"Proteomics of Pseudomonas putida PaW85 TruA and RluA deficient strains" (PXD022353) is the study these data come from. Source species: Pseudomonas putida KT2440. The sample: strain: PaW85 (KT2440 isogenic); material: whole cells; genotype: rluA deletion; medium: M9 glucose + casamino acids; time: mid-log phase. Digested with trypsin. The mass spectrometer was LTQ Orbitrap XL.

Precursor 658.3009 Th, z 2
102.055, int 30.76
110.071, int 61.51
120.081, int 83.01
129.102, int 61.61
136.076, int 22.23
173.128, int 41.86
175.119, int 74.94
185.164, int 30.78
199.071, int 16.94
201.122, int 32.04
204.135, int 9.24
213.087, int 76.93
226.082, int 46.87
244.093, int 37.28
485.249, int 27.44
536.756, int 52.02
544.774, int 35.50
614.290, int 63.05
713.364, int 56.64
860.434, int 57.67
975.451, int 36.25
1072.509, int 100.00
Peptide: ENPDFVEYFR - confident, 99%
Chemical formula: C61H82N14O19 | Monoisotopic mass: 1314.5881 Da | Precursor error: -0.6 ppm | Matched intensity: 73% | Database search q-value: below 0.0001 | Protein match: Phosphoenolpyruvate carboxylase (ppc, Q88MR4) | Organism: Pseudomonas putida | Stretches of unproven order: E1-N2, Y8-F9
Peak labels:
| m/z | ion |
|---|---|
| 175.119 | y1 +R |
| 485.249 | y3 +YF |
| 614.290 | y4 +E |
| 713.364 | y5 +V |
| 860.434 | y6 +F |
| 975.451 | y7 +D |
| 1072.509 | y8 +P |
| 536.756 | y8 2+ |
| 244.093 | b2 +EN |
| 226.082 | b2-H2O |
| 102.055 | a1 |
| 213.087 | int PD |
| 120.081 | Imm-F |
| 136.076 | Imm-Y |